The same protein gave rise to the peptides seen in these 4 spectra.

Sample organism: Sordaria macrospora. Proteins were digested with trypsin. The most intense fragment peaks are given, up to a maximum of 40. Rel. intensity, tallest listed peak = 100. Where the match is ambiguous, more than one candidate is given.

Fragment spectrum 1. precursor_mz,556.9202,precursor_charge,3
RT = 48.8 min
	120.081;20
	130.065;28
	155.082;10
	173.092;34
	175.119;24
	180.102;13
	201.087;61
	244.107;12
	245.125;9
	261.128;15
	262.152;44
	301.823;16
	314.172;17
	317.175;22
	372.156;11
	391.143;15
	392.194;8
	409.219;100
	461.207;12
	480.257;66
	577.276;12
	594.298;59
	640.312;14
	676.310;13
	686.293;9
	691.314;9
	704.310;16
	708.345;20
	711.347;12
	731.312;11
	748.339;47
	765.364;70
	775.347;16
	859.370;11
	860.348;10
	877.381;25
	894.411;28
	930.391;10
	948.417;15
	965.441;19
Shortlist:
* AELM(+15.99)GWAEGNNAFSR | 99%
Peak labels:
	120.081;20 = imm(F)
	130.065;28 = ?
	155.082;10 = ?
	173.092;34 = a2
	175.119;24 = y1
	180.102;13 = ?
	201.087;61 = b2
	244.107;12 = int GW
	245.125;9 = y2-17
	261.128;15 = int LM(+15.99)
	262.152;44 = y2
	301.823;16 = ?
	314.172;17 = b3
	317.175;22 = ?
	372.156;11 = ?
	391.143;15 = int M(+15.99)GW
	392.194;8 = y3-17
	409.219;100 = y3
	461.207;12 = b4
	480.257;66 = y4
	577.276;12 = y5-17
	594.298;59 = y5
	640.312;14 = b6-64
	676.310;13 = a6
	686.293;9 = b6-18
	691.314;9 = y6-17
	704.310;16 = b6
	708.345;20 = y6
	711.347;12 = b7-64
	731.312;11 = ?
	748.339;47 = y7-17
	765.364;70 = y7
	775.347;16 = b7
	859.370;11 = ?
	860.348;10 = ?
	877.381;25 = y8-17
	894.411;28 = y8
	930.391;10 = ?
	948.417;15 = y9-17
	965.441;19 = y9

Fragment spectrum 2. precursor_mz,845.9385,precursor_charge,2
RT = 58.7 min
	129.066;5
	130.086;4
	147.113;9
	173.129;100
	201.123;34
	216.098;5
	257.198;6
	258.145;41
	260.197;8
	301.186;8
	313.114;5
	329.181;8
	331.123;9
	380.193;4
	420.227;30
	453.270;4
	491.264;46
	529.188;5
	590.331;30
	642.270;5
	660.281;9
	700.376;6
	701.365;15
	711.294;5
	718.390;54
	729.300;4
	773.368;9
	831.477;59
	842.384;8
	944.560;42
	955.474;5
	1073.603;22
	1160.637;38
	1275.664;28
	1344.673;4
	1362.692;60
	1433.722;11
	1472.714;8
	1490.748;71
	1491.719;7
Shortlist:
* TVGASDSELIQVAC(+57.02)IK | 99%
Peak labels:
	129.066;5 = int GA
	130.086;4 = y1-17
	147.113;9 = y1
	173.129;100 = a2
	201.123;34 = b2
	216.098;5 = int GAS
	257.198;6 = ?
	258.145;41 = b3
	260.197;8 = y2
	301.186;8 = a4
	313.114;5 = ?
	329.181;8 = b4
	331.123;9 = int GASD
	380.193;4 = ?
	420.227;30 = y3
	453.270;4 = ?
	491.264;46 = y4
	529.188;5 = ?
	590.331;30 = y5
	642.270;5 = ?
	660.281;9 = ?
	700.376;6 = ?
	701.365;15 = y6-17
	711.294;5 = ?
	718.390;54 = y6
	729.300;4 = b8-18
	773.368;9 = ?
	831.477;59 = y7
	842.384;8 = b9-18
	944.560;42 = y8
	955.474;5 = b10-18
	1073.603;22 = y9
	1160.637;38 = y10
	1275.664;28 = y11
	1344.673;4 = y12-18
	1362.692;60 = y12
	1433.722;11 = y13
	1472.714;8 = ?
	1490.748;71 = y14
	1491.719;7 = ?

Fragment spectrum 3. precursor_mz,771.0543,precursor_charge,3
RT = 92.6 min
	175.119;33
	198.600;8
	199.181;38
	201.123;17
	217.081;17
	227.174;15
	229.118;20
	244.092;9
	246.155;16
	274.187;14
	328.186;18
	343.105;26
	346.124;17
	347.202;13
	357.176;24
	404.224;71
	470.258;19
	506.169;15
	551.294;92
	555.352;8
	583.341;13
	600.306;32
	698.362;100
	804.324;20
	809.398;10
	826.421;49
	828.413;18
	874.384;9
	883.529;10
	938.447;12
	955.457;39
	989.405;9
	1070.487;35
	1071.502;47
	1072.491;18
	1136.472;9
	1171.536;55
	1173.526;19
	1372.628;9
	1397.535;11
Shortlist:
* ILQDLVEESLTDEQFFGTAR | 99%
Peak labels:
	175.119;33 = y1
	198.600;8 = ?
	199.181;38 = a2
	201.123;17 = int SL
	217.081;17 = int ES
	227.174;15 = b2
	229.118;20 = int DL
	244.092;9 = int QD
	246.155;16 = y2
	274.187;14 = ?
	328.186;18 = int DLV
	343.105;26 = ?
	346.124;17 = int EES
	347.202;13 = y3
	357.176;24 = int LQD
	404.224;71 = y4
	470.258;19 = b4
	506.169;15 = ?
	551.294;92 = y5
	555.352;8 = a5
	583.341;13 = b5
	600.306;32 = ?
	698.362;100 = y6
	804.324;20 = ?
	809.398;10 = y7-17
	826.421;49 = y7
	828.413;18 = ?
	874.384;9 = ?
	883.529;10 = ?
	938.447;12 = ?
	955.457;39 = y8
	989.405;9 = ?
	1070.487;35 = y9
	1071.502;47 = ?
	1072.491;18 = ?
	1136.472;9 = ?
	1171.536;55 = y10
	1173.526;19 = ?
	1372.628;9 = ?
	1397.535;11 = ?

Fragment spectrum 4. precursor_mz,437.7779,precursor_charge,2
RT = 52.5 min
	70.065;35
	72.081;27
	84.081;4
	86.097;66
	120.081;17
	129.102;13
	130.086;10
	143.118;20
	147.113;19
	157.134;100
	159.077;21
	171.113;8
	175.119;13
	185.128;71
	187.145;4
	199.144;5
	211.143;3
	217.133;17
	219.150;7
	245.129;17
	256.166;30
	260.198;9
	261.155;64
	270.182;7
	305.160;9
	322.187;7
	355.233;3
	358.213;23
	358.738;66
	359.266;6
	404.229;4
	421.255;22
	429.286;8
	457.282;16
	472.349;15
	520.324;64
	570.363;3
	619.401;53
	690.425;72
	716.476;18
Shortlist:
* ALAVVVFR | 99%
Peak labels:
	70.065;35 = ?
	72.081;27 = imm(V)
	84.081;4 = ?
	86.097;66 = imm(L/I)
	120.081;17 = imm(F)
	129.102;13 = ?
	130.086;10 = ?
	143.118;20 = int AV-28
	147.113;19 = ?
	157.134;100 = a2
	159.077;21 = ?
	171.113;8 = int AV
	175.119;13 = y1
	185.128;71 = b2
	187.145;4 = ?
	199.144;5 = int VV
	211.143;3 = ?
	217.133;17 = ?
	219.150;7 = ?
	245.129;17 = ?
	256.166;30 = b3
	260.198;9 = ?
	261.155;64 = ?
	270.182;7 = int AVV
	305.160;9 = y2-17
	322.187;7 = y2
	355.233;3 = b4
	358.213;23 = ?
	358.738;66 = ?
	359.266;6 = ?
	404.229;4 = y3-17
	421.255;22 = y3
	429.286;8 = ?
	457.282;16 = ?
	472.349;15 = ?
	520.324;64 = y4
	570.363;3 = ?
	619.401;53 = ?
	690.425;72 = y6
	716.476;18 = ?

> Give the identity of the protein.
Importin N-terminal domain-containing protein (SMACR_04697, A0A8S8ZN91).

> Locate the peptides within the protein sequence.
ILQDLVEESLTDEQFFGTAR (154-173), ALAVVVFR (194-201), TVGASDSELIQVACIK (520-535), AELMGWAEGNNAFSR (972-986).

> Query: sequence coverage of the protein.
59 of 1033 amino acid residues (6%).